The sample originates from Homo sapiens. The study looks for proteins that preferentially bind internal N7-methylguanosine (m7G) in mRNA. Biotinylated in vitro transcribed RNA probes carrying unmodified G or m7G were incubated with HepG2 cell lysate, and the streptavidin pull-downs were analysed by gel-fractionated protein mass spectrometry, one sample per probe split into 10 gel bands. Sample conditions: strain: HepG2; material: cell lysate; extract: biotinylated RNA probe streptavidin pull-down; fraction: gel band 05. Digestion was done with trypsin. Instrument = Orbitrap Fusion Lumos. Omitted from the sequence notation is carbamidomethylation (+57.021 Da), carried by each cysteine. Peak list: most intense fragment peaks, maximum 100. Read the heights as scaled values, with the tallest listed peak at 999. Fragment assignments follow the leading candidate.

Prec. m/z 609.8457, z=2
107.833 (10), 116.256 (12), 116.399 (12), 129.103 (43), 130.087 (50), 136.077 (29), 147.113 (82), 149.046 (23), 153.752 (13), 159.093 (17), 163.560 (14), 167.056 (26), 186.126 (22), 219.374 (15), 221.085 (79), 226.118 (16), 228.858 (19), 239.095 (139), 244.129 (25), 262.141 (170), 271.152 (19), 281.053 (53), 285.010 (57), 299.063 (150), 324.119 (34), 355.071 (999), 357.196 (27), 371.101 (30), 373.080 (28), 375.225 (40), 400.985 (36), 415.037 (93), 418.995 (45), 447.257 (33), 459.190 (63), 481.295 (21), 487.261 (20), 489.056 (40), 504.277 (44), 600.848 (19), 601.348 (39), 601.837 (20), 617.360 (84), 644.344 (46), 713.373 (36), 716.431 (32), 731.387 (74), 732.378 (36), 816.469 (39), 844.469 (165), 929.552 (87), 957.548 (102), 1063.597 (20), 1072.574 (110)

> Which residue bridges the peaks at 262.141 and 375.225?
Delta = 113.084; match: leucine or isoleucine (L/I) (residue mass 113.084).

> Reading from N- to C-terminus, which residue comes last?
K, that is, lysine.

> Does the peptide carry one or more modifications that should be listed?
None.

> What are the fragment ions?
m/z 147.113: y1 +K
m/z 262.141: y2 +D
m/z 375.225: y3 +I
m/z 271.152: b2 +RN
m/z 481.295: b4 +PI
m/z 731.387: b6 +YS
m/z 844.469: b7 +L
m/z 957.548: b8 +I
m/z 1072.574: b9 +D
m/z 129.103: y1-H2O
m/z 130.087: y1-NH3
m/z 244.129: y2-H2O
m/z 713.373: b6-H2O
m/z 357.196: b6-H2O^2
m/z 816.469: a7
m/z 600.848: prec-H2O^2
m/z 136.077: imm Y

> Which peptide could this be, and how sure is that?
- RNPIYSLIDK (99%)

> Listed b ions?
b2, b4, b6, b7, b8 and b9.

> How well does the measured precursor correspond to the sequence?
The computed m/z is 609.8457; the error is therefore 0.0 ppm.

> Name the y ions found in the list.
y1, y2 and y3.

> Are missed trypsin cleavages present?
Yes, 1: after R1.